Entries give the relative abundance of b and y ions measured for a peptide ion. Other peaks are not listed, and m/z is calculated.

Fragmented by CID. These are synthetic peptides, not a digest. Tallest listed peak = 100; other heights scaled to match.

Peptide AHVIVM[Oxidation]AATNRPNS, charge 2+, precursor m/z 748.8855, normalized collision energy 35
209.103,2 (b2)
308.172,69 (b3)
317.146,36 (y3)
380.191,1 (y7²⁺)
405.221,2 (b8²⁺)
421.256,39 (b4)
473.247,37 (y4)
489.227,2 (y9²⁺)
520.324,49 (b5)
587.290,43 (y5)
590.816,14 (b11²⁺)
595.303,1 (y11²⁺)
639.343,4 (b12²⁺)
667.360,46 (b6)
688.337,83 (y6)
696.364,100 (b13²⁺)
713.367,40 (y13²⁺)
738.397,31 (b7)
759.374,41 (y7)
809.434,57 (b8)
830.411,49 (y8)
910.482,24 (b9)
977.447,66 (y9)
1024.524,24 (b10)
1076.515,63 (y10)
1180.625,77 (b11)
1189.599,59 (y11)
1288.668,43 (y12)

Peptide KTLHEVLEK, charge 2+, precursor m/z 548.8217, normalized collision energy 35
230.150,9 (b2)
276.155,15 (y2)
305.171,4 (b5²⁺)
309.179,1 (y5²⁺)
343.234,9 (b3)
354.706,2 (b6²⁺)
377.708,15 (y6²⁺)
389.239,18 (y3)
411.248,11 (b7²⁺)
434.250,11 (y7²⁺)
475.769,32 (b8²⁺)
480.293,28 (b4)
484.774,77 (y8²⁺)
488.308,33 (y4)
609.336,16 (b5)
617.350,25 (y5)
708.404,17 (b6)
754.409,44 (y6)
821.488,46 (b7)
867.493,53 (y7)
950.531,76 (b8)
968.541,100 (y8)

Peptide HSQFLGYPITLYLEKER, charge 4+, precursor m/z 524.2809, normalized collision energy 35
175.119,1 (y1)
177.082,1 (b3²⁺)
187.771,1 (y4³⁺)
225.098,1 (b2)
225.466,1 (y5³⁺)
250.616,1 (b4²⁺)
281.153,1 (y4²⁺)
304.162,1 (y2)
307.158,10 (b5²⁺)
317.515,1 (y7³⁺)
335.669,5 (b6²⁺)
351.198,1 (y8³⁺)
353.157,2 (b3)
388.892,1 (y9³⁺)
417.201,16 (b7²⁺)
419.227,1 (y6²⁺)
421.243,63 (y10³⁺)
432.257,1 (y3)
465.727,3 (b8²⁺)
475.598,7 (y11³⁺)
475.769,7 (y7²⁺)
494.605,5 (y12³⁺)
500.225,26 (b4)
532.299,2 (y13³⁺)
561.299,1 (y4)
572.793,1 (b10²⁺)
581.322,1 (y14³⁺)
582.835,5 (y9²⁺)
597.654,1 (b15³⁺)
613.309,6 (b5)
624.008,1 (y15³⁺)
629.335,1 (b11²⁺)
631.361,63 (y10²⁺)
640.668,1 (b16³⁺)
653.019,1 (y16³⁺)
670.331,28 (b6)
674.383,3 (y5)
712.893,11 (y11²⁺)
741.404,100 (y12²⁺)
767.409,1 (b13²⁺)
797.946,3 (y13²⁺)
833.394,11 (b7)
837.446,1 (y6)
871.480,1 (y14²⁺)
895.977,1 (b15²⁺)
930.447,1 (b8)
935.509,1 (y15²⁺)
950.531,1 (y7)
960.499,1 (b16²⁺)
1043.531,1 (b9)
1051.578,1 (y8)

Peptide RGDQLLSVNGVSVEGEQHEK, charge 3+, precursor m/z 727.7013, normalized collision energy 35
229.111,3 (b4²⁺)
271.140,4 (y4²⁺)
276.155,10 (y2)
329.157,6 (b3)
342.195,2 (b6²⁺)
364.172,2 (y6²⁺)
385.711,8 (b7²⁺)
413.214,24 (y3)
428.693,15 (y7²⁺)
457.215,11 (b4)
492.267,6 (b9²⁺)
520.778,59 (b10²⁺)
521.744,30 (y9²⁺)
541.273,22 (y4)
570.299,34 (b5)
570.312,34 (b11²⁺)
571.278,39 (y10²⁺)
613.828,14 (b12²⁺)
656.810,20 (y12²⁺)
663.362,46 (b13²⁺)
670.315,35 (y5)
683.383,54 (b6)
706.344,38 (y13²⁺)
749.860,8 (y14²⁺)
756.394,1 (b15²⁺)
770.416,21 (b7)
806.402,9 (y15²⁺)
820.916,7 (b16²⁺)
856.380,81 (y7)
869.484,35 (b8)
884.945,6 (b17²⁺)
953.474,31 (b18²⁺)
955.448,34 (y8)
983.527,27 (b9)
984.487,20 (y18²⁺)
1017.996,21 (b19²⁺)
1040.548,41 (b10)
1042.480,100 (y9)
1139.617,32 (b11)
1141.548,7 (y10)
1198.570,8 (y11)
1226.649,4 (b12)
1312.613,6 (y12)
1325.717,8 (b13)
1454.760,1 (b14)
1498.713,3 (y14)

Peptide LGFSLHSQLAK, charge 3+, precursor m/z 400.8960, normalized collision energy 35
147.113,5 (y1)
166.121,1 (y3²⁺)
171.113,56 (b2)
218.150,3 (y2)
230.150,1 (y4²⁺)
318.181,5 (b3)
328.182,14 (b6²⁺)
331.234,3 (y3)
342.195,24 (y6²⁺)
371.698,2 (b7²⁺)
405.213,2 (b4)
435.727,2 (b8²⁺)
442.253,100 (y8²⁺)
459.293,3 (y4)
492.269,5 (b9²⁺)
518.297,3 (b5)
527.788,2 (b10²⁺)
546.325,42 (y5)
655.356,1 (b6)
683.383,13 (y6)
796.468,3 (y7)
870.447,4 (b8)
883.500,2 (y8)
983.531,1 (b9)

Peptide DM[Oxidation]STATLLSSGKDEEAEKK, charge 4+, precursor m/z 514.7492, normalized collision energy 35
147.113,1 (y1)
159.101,1 (y4³⁺)
202.115,1 (y5³⁺)
238.147,2 (y4²⁺)
245.129,2 (y6³⁺)
263.070,7 (b2)
275.208,5 (y2)
283.471,1 (y7³⁺)
302.669,3 (y5²⁺)
326.170,1 (y8³⁺)
345.177,1 (y9³⁺)
350.102,1 (b3)
367.190,5 (y6²⁺)
374.188,1 (y10³⁺)
403.198,11 (y11³⁺)
404.250,2 (y3)
424.703,2 (y7²⁺)
440.893,23 (y12³⁺)
451.149,4 (b4)
475.287,9 (y4)
478.588,9 (y13³⁺)
488.751,5 (y8²⁺)
517.262,1 (y9²⁺)
522.186,2 (b5)
535.949,6 (y15³⁺)
560.778,23 (y10²⁺)
569.632,12 (y16³⁺)
604.294,100 (y11²⁺)
604.330,100 (y5)
604.795,100 (b12²⁺)
623.234,8 (b6)
647.654,3 (y18³⁺)
660.836,37 (y12²⁺)
717.378,5 (y13²⁺)
726.830,2 (b14²⁺)
733.373,2 (y6)
736.318,13 (b7)
767.902,6 (y14²⁺)
791.351,1 (b15²⁺)
803.420,9 (y15²⁺)
826.870,2 (b16²⁺)
848.400,2 (y7)
849.402,2 (b8)
853.944,1 (y16²⁺)
891.391,1 (b17²⁺)
897.460,1 (y17²⁺)
936.434,1 (b9)
955.438,1 (b18²⁺)
976.495,1 (y8)
1023.466,1 (b10)
1033.516,1 (y9)
1080.488,1 (b11)
1208.583,1 (b12)

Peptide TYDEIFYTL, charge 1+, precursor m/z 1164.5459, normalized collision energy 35
380.145,4 (b3)
396.213,1 (y3)
509.188,9 (b4)
543.281,9 (y4)
622.272,25 (b5)
656.365,8 (y5)
769.340,45 (b6)
785.408,10 (y6)
900.435,4 (y7)
932.404,100 (b7)
1033.451,88 (b8)
1063.498,1 (y8)